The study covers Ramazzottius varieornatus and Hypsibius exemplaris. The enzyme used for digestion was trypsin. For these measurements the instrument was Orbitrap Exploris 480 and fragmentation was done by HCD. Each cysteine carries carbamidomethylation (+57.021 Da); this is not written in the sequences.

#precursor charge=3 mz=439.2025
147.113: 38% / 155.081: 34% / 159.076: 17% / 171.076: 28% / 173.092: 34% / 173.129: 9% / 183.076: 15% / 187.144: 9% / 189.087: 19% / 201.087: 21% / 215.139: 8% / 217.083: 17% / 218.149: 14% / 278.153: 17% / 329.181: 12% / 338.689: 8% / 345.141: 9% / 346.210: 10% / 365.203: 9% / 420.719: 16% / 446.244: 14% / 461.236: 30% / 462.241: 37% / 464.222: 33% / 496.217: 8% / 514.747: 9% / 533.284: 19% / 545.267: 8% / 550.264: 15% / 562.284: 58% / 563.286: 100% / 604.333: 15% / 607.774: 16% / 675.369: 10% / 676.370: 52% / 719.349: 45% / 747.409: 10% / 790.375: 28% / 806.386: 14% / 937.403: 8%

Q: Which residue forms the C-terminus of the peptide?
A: K, lysine.

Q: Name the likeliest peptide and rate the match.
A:
1) TDATHAADSPAMK	near certain, 99%

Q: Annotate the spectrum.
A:
147.11	y1
189.09	a2
217.08	b2
278.15	y2
345.14	internal AADS
446.24	y4
464.22	y9(2+)
514.75	y10(2+)
550.26	y11(2+)
607.77	y12(2+)
719.35	y7
790.38	y8

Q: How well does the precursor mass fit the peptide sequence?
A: The m/z calculates to 439.2031, so the error is -1.3 ppm.